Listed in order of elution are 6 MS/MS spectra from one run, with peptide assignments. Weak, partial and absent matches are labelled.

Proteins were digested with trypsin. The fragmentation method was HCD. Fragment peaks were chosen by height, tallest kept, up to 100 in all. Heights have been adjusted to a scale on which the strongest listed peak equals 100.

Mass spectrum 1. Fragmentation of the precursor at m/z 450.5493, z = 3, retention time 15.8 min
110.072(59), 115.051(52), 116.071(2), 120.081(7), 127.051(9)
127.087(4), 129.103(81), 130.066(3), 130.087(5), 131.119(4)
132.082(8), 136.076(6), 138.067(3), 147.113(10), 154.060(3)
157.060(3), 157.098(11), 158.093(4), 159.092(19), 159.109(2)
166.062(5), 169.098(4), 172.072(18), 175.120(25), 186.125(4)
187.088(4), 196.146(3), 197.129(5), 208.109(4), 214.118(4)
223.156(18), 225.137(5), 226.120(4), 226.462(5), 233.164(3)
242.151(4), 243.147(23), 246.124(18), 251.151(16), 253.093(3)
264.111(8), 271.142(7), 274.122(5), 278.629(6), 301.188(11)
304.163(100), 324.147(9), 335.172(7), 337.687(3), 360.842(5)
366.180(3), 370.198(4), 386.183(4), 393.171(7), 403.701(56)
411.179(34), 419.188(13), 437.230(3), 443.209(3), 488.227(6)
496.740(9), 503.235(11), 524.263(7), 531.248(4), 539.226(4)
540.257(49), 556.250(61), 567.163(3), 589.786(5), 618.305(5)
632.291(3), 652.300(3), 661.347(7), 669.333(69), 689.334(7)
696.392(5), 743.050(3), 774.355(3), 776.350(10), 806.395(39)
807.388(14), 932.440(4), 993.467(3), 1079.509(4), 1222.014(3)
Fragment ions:
- 110.07: Imm-H
- 115.05: b2
- 129.10: internal GV-CO
- 154.06: b3-H2O
- 157.10: internal GV
- 158.09: y1-NH3
- 159.09: Imm-W
- 172.07: b3
- 175.12: y1
- 214.12: internal GGV
- 223.16: internal HI-CO
- 243.15: a4
- 246.12: internal SW-CO
- 251.15: internal HI
- 253.09: internal HD
- 271.14: b4
- 274.12: internal SW
- 278.63: y4++
- 304.16: y2
- 324.15: internal WH
- 335.17: y5++
- 366.18: internal IHD
- 393.17: internal SWH-H2O
- 403.70: y6++
- 411.18: internal SWH
- 419.19: y3
- 437.23: internal WHI
- 488.23: y7-NH3++
- 496.74: y7++
- 503.24: internal HIHD
- 524.26: internal SWHI
- 531.25: y8-H2O++
- 539.23: y4-NH3
- 540.26: y8++
- 556.25: y4
- 589.79: y9++
- 618.31: y10++
- 652.30: y5-NH3
- 669.33: y5
- 806.40: y6
- 1079.51: y8
Suggested sequence: GGGVSWHIHDER
Conf.: fair
Neutral mass: 1348.626 Da

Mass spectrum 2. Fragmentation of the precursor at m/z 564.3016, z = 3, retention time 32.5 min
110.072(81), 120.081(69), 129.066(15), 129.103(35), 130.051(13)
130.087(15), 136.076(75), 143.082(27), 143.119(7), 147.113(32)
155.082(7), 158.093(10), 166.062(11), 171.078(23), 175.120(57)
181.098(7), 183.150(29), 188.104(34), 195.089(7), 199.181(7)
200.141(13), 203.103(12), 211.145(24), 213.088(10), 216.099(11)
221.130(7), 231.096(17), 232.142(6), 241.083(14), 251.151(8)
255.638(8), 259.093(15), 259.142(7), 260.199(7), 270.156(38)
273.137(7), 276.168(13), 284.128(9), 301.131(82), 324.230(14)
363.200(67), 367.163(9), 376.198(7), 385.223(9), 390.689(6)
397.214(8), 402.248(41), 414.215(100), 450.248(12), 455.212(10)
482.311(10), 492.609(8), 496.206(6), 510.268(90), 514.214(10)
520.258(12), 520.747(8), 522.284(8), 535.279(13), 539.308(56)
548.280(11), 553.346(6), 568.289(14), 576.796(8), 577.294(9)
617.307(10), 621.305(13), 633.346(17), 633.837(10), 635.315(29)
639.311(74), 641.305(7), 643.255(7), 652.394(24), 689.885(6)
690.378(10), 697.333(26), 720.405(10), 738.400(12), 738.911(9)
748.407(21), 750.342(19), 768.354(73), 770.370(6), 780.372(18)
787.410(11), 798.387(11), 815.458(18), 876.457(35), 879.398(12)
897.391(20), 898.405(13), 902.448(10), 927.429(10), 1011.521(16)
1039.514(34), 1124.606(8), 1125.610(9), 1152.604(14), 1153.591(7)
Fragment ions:
- 110.07: Imm-H
- 120.08: Imm-F
- 129.10: y1-H2O
- 130.09: y1-NH3
- 147.11: y1
- 188.10: a2
- 216.10: b2
- 260.20: y2
- 324.23: internal PIL
- 492.61: y12+++
- 520.26: y8++
- 522.28: b5-NH3
- 539.31: b5
- 568.29: y9-NH3++
- 576.80: y9++
- 577.29: y9++ 13C
- 633.35: y10++
- 652.39: b6
- 689.89: y11++
- 738.40: y12++
- 770.37: y6-NH3
- 787.41: y6
- 902.45: y7
- 1039.51: y8
Suggested sequence: NTPILLHDHNEFLK
Conf.: firm
Calculated mass: 1689.8839 Da | Neutral mass: 1689.883 Da
Further peaks fit a co-eluting peptide: RVEYSLQYIHGIGR/3 at m/z 564.31, with y1 175.12, y2 232.14, b3 385.22, y4 402.25, b5 635.32, b6 748.41, y7 815.46, b7 876.46, b9 1152.60

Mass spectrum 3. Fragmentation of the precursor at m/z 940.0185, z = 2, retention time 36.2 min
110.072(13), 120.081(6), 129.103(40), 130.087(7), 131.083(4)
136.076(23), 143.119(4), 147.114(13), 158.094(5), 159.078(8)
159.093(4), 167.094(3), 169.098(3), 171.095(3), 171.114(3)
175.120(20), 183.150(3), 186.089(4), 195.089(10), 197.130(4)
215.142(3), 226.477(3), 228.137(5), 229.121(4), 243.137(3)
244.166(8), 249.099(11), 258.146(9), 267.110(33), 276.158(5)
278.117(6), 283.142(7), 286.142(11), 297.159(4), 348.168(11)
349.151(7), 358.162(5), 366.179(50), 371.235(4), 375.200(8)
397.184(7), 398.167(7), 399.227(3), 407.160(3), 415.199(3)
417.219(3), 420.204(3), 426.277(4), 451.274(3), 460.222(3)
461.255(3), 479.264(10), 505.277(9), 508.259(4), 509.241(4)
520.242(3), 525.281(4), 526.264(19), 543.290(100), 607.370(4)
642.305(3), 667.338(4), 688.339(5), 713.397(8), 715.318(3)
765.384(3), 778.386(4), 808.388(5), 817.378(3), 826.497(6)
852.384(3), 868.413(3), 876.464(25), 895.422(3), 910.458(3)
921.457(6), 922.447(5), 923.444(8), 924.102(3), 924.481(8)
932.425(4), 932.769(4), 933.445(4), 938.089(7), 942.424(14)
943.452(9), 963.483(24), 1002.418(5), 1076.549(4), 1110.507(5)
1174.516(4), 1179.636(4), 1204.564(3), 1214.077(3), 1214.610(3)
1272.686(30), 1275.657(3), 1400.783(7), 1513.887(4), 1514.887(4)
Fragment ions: -
Suggested sequence: unidentified
Neutral mass: 1878.022 Da

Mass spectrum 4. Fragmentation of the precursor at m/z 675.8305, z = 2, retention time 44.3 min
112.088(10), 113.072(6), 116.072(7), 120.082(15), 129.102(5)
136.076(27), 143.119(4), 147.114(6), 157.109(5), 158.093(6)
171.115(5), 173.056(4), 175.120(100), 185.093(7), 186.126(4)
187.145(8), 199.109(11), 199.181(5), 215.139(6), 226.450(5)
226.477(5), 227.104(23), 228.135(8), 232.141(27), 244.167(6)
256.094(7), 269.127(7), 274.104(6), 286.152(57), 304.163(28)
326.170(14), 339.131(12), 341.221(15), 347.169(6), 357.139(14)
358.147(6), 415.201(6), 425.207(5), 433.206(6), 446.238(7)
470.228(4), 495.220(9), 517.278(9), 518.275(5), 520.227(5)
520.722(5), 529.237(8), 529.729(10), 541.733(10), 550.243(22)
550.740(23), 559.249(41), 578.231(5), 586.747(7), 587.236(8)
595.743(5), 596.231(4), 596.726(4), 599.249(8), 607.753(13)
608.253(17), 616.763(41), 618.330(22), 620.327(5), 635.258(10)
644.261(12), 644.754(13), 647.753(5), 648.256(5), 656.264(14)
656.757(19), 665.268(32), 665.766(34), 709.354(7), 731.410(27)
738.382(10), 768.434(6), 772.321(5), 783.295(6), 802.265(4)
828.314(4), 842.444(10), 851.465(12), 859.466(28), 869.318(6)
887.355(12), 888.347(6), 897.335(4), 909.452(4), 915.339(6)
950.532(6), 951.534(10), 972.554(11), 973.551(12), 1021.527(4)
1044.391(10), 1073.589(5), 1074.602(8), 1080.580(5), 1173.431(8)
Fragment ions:
- 112.09: Imm-R-NH3
- 157.11: y1-H2O
- 158.09: y1-NH3
- 173.06: b2
- 175.12: y1
- 232.14: y2
- 347.17: y3
- 446.24: y4
- 517.28: y5
- 618.33: y6
- 731.41: y7
- 842.44: y8-NH3
- 859.47: y8
- 972.55: y9
- 973.55: y9 13C
Suggested sequence: DGGM[+15.9949]LQLTAVDGR as its M+2 isotope
Conf.: firm
Calculated mass: 1347.6453 Da | Neutral mass: 1349.646 Da (M+2 peak)

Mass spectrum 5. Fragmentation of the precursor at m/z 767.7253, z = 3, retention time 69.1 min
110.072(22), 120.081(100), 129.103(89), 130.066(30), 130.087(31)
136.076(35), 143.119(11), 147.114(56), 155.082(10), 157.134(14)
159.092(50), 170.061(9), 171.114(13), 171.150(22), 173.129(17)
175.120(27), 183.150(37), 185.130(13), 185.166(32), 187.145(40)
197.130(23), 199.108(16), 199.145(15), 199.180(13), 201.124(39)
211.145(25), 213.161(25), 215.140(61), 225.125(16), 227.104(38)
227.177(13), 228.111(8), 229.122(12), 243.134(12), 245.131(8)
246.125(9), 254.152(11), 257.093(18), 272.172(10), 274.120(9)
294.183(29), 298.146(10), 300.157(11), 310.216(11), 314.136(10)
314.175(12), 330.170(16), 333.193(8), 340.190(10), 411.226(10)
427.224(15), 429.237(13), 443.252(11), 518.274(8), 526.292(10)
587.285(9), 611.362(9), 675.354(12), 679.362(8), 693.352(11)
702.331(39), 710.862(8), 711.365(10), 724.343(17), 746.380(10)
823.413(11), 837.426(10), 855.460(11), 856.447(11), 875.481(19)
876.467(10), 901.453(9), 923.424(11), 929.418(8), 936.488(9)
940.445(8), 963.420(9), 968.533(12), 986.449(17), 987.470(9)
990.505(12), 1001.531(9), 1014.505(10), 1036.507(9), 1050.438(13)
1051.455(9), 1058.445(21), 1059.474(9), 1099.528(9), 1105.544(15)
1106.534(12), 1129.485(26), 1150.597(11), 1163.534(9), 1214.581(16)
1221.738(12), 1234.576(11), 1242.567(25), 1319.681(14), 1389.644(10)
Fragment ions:
- 129.10: y1-H2O
- 130.07: y2-NH3++
- 130.09: y1-NH3
- 147.11: y1
- 187.15: a2
- 197.13: b2-H2O
- 215.14: b2
- 310.22: b3-H2O
- 314.14: internal PSE
- 330.17: internal TLD
- 427.22: internal PSEL
- 429.24: internal TLDV
- 443.25: b4
- 526.29: internal PSELV
- 702.33: y6
- 837.43: b8-H2O
- 855.46: b8
- 963.42: y8
- 968.53: b9
- 986.45: y9-CH4SO
- 987.47: y18++
- 1050.44: y9
- 1099.53: y10-CH4SO
- 1163.53: y10
- 1234.58: y11
Suggested sequence: ITLDVPSELVALSNM[+15.9949]PAEEEK
Conf.: fair
Other candidates: ITLDVPSELVALSNM[+15.9949]PAED[+14.0157]EK (speculative); ITLDVPSELVALSNM[+15.9949]PAE[+14.0157]DEK (speculative); ITLDVPSELVALSNM[+15.9949]PAEDE[+14.0157]K (speculative)
Neutral mass: 2300.154 Da

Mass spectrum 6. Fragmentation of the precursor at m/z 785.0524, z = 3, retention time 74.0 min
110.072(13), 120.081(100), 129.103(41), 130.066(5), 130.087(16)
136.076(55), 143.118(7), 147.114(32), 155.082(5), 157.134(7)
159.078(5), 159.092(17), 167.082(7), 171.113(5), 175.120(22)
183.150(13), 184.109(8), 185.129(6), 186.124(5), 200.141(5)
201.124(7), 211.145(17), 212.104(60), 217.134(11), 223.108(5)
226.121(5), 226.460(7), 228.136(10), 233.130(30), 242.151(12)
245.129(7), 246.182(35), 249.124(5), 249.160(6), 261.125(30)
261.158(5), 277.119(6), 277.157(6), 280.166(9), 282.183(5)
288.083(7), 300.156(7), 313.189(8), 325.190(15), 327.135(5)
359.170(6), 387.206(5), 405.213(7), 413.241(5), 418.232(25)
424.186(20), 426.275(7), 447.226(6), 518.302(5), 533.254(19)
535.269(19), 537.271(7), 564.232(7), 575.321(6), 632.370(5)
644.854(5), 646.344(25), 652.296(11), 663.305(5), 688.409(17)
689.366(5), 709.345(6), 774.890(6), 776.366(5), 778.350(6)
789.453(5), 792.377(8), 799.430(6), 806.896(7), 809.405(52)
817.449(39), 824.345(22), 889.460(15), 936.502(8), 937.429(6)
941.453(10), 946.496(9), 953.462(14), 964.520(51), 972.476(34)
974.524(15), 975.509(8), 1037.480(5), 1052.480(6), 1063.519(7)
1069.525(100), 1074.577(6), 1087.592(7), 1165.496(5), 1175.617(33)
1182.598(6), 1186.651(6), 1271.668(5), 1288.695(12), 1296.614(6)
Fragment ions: -
Suggested sequence: not identified
Neutral mass: 2352.135 Da